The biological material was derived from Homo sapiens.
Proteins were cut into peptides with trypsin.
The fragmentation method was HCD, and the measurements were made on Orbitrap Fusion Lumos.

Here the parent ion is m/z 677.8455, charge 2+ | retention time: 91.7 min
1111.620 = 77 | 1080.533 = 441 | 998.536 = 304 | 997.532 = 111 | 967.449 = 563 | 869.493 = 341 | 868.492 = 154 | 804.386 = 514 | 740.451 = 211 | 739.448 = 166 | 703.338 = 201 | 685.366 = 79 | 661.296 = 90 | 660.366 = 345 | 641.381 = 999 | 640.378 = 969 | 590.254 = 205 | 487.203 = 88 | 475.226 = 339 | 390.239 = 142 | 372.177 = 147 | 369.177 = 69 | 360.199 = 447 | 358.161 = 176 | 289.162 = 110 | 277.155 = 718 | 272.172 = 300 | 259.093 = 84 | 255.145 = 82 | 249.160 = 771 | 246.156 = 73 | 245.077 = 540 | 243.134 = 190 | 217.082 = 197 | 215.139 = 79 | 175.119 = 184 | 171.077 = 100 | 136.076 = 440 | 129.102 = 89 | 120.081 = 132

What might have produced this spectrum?
  N[Deamidated]Q[Deamidated]LEEVPSALPR [99%]

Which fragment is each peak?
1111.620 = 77 [none] | 1080.533 = 441 [none] | 998.536 = 304 [none] | 997.532 = 111 [y(9)] | 967.449 = 563 [none] | 869.493 = 341 [none] | 868.492 = 154 [y(8)] | 804.386 = 514 [none] | 740.451 = 211 [none] | 739.448 = 166 [y(7)] | 703.338 = 201 [none] | 685.366 = 79 [none] | 661.296 = 90 [none] | 660.366 = 345 [none] | 641.381 = 999 [none] | 640.378 = 969 [y(6)] | 590.254 = 205 [none] | 487.203 = 88 [b(4)] | 475.226 = 339 [none] | 390.239 = 142 [none] | 372.177 = 147 [internal Q[Deamidated]LE] | 369.177 = 69 [none] | 360.199 = 447 [none] | 358.161 = 176 [b(3)] | 289.162 = 110 [none] | 277.155 = 718 [none] | 272.172 = 300 [y(2)] | 259.093 = 84 [none] | 255.145 = 82 [y(2)-17] | 249.160 = 771 [none] | 246.156 = 73 [none] | 245.077 = 540 [b(2)] | 243.134 = 190 [none] | 217.082 = 197 [a(2)] | 215.139 = 79 [none] | 175.119 = 184 [y(1)] | 171.077 = 100 [none] | 136.076 = 440 [none] | 129.102 = 89 [none] | 120.081 = 132 [none]

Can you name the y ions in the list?
y1, y2, y6, y7, y8 and y9.

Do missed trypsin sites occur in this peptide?
No, none.

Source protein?
Prolargin (PRELP, P51888), residues 160 to 171.

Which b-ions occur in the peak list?
b2, b3 and b4.